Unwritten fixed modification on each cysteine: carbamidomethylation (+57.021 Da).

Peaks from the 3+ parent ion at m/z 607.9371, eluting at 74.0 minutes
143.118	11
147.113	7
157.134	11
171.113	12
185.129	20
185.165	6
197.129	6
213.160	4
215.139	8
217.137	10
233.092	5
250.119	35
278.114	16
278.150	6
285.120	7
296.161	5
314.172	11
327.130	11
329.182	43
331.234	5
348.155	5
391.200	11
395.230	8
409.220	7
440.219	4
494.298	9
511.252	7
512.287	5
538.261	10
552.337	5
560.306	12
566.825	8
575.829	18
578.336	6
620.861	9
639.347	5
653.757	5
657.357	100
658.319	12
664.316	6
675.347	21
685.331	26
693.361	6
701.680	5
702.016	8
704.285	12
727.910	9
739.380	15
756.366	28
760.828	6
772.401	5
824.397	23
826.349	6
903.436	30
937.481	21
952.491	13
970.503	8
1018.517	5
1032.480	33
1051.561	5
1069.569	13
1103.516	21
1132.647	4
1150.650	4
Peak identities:
y2 +HE: 285.120
y10(2+): 653.757
y11(2+) +T: 704.285
y12(2+) +I: 760.828
y13(2+) +M: 826.349
b2 +VA: 171.113
a2: 143.118
Peptide matches: {"VAMITTACHEFFEHE": "75%", "something unlisted": "25%"}

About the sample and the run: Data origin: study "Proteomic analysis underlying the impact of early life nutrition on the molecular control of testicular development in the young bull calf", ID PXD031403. Organism(s): Bos taurus. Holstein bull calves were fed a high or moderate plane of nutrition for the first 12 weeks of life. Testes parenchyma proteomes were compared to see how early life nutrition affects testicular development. Recorded for this sample: material: testes parenchyma. Enzyme: trypsin. These are HCD spectra acquired on Q Exactive.